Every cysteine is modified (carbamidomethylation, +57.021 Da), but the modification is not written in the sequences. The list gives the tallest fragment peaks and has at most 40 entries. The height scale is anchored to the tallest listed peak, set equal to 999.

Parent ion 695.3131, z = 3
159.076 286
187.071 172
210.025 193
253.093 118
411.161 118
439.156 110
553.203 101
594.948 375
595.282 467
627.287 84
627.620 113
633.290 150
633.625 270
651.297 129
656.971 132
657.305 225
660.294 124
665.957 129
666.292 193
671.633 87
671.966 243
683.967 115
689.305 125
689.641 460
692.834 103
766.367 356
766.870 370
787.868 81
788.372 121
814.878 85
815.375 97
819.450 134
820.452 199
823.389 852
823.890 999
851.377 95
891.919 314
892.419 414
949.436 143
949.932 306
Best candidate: DADHNFANYVRREEYNA
Match probability: 0.90
Formula: C89H126N28O31
Calculated mass: 2082.9144 Da
Error: +1.5 ppm
Cleavages seen: 6 of 16
Order taken from the database: A7-A17
Assigned peaks: 159.076 [a2] | 187.071 [b2] | 411.161 [a4] | 439.156 [b4] | 553.203 [b5] | 594.948 [y14^3] | 595.282 [y14^3 M+1] | 633.290 [y15^3] | 633.625 [y15^3 M+1] | 656.971 [y16^3] | 657.305 [y16^3 M+1] | 689.305 [prec-H2O^3] | 689.641 [prec-NH3^3] | 692.834 [y11^2] | 766.367 [y12^2] | 766.870 [y12^2 M+1] | 814.878 [y13-NH3^2] | 815.375 [y13-NH3^2 M+1] | 823.389 [y13^2] | 823.890 [y13^2 M+1] | 891.919 [y14^2] | 892.419 [y14^2 M+1] | 949.436 [y15^2] | 949.932 [y15^2 M+1]

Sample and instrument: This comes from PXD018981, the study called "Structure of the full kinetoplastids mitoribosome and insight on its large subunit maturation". The study's record names Leishmania tarentolae and Trypanosoma cruzi cruzi. The protein sample was treated with trypsin for digestion. Acquired on Q Exactive.